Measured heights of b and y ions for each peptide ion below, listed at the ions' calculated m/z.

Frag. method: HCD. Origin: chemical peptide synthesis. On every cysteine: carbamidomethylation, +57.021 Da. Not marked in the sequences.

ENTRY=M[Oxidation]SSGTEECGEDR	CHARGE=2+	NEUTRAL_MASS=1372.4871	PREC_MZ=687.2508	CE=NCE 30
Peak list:
[175.12 250] y1+
[235.07 940] b2+
[290.15 270] y2+
[322.11 110] b3+
[476.21 340] y4+
[636.24 580] y5+
[765.28 620] y6+
[894.33 530] y7+
[995.37 370] y8+
[1052.39 940] y9+
[1139.43 1000] y10+
[1226.46 410] y11+

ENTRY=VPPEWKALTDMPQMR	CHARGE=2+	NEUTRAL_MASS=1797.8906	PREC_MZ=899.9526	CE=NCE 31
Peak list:
[175.12 60] y1+
[197.13 180] b2+
[294.18 20] b3+
[423.22 50] b4+
[531.27 70] y4+
[595.80 10] y10++
[609.30 70] b5+
[662.31 340] y5+
[688.84 30] y11++
[737.40 30] b6+
[753.37 20] y12++
[777.34 60] y6+
[801.89 130] y13++
[808.44 30] b7+
[850.42 1000] y14++
[878.39 100] y7+
[921.52 30] b8+
[991.47 140] y8+
[1062.51 260] y9+
[1137.59 30] b10+
[1190.60 120] y10+
[1376.68 70] y11+
[1505.72 20] y12+
[1602.78 180] y13+

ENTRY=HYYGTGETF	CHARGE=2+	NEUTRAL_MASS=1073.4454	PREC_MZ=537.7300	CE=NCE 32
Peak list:
[166.09 1000] y1+
[267.13 570] y2+
[301.13 570] b2+
[455.19 40] b8++
[464.19 140] b3+
[521.21 60] b4+
[622.26 160] b5+
[679.28 250] b6+
[808.33 640] b7+
[909.37 190] b8+

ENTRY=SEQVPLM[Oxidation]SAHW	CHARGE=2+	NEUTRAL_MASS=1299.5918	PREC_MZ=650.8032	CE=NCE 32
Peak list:
[205.10 60] y1+
[217.08 410] b2+
[342.16 310] y2+
[345.14 950] b3+
[413.19 60] y3+
[429.20 170] y7++
[444.21 110] b4+
[500.23 90] y4+
[647.26 90] y5+
[760.34 60] y6+
[857.40 1000] y7+
[956.47 120] y8+
[1084.52 20] y9+

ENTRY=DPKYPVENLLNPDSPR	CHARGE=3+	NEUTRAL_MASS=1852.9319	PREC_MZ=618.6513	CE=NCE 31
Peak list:
[175.12 40] y1+
[213.09 40] b2+
[272.17 60] y2+
[286.15 230] y5++
[301.15 30] b5++
[341.18 60] b3+
[343.17 40] y6++
[359.20 370] y3+
[415.21 60] b7++
[472.23 190] b8++
[474.23 100] y4+
[504.25 150] b4+
[528.77 90] b9++
[571.28 1000] y5+
[601.30 40] b5+
[685.33 960] y6+
[700.37 110] b6+
[798.41 400] y7+
[829.41 160] b7+
[911.49 40] y8+
[943.45 320] b8+
[1025.54 30] y9+
[1056.54 150] b9+
[1154.58 10] y10+
[1169.62 30] b10+

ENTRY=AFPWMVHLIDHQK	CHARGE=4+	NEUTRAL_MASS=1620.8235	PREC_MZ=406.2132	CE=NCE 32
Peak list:
[147.11 350] y1+
[206.62 100] y3++
[219.11 650] b2+
[264.13 20] y4++
[275.17 420] y2+
[297.50 50] y7+++
[320.67 70] y5++
[374.20 30] y9+++
[412.23 930] y3+
[436.23 30] y10+++
[445.75 770] y7++
[468.58 310] y11+++
[495.28 290] y8++
[527.26 730] y4+
[560.80 440] y9++
[640.34 1000] y5+
[653.84 350] y10++
[753.43 660] y6+
[890.48 370] y7+
[989.55 150] y8+
[1120.59 40] y9+